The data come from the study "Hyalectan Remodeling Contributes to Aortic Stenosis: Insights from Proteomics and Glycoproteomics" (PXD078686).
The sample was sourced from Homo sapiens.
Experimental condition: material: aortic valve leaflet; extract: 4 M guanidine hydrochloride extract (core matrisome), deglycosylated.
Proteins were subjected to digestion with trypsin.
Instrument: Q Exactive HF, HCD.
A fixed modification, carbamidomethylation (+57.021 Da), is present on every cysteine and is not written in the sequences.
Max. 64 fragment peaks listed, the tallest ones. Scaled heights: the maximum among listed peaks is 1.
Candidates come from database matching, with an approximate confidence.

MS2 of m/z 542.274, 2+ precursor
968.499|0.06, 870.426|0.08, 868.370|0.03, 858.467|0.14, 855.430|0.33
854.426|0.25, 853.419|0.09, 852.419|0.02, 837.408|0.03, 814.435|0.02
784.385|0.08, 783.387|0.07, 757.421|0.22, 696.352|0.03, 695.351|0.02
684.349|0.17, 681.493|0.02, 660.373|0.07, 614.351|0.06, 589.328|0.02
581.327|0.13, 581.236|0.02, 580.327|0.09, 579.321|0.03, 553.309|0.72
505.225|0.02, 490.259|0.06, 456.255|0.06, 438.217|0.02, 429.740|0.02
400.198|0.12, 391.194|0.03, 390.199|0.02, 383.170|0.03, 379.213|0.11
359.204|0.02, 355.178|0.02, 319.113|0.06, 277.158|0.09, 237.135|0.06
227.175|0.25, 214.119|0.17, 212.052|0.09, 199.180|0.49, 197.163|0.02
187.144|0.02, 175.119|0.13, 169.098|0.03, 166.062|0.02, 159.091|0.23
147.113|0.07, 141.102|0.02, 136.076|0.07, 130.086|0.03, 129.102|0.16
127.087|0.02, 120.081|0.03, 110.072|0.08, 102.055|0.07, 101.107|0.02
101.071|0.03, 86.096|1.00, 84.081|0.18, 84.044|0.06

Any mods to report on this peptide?
No, none to report.

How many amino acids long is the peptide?
9 residues long.

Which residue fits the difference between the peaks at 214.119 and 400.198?
Gap: 186.079 | Match: tryptophan (W) | Residue mass: 186.079

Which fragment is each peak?
175.119 y1
359.204 y3
456.255 y4
553.309 y5
277.158 y5^2
684.349 y6
870.426 y7
214.119 b2
400.198 b3
852.419 y7-18
383.170 b3-17
159.091 immonium W

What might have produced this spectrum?
VNWMPPPSR (99%)
Probably mixed in: LITPAVVSER (2+, m/z 542.82): b2 227.175, y3 391.194, y4 490.259, y5 589.328, y7 757.421, y8 858.467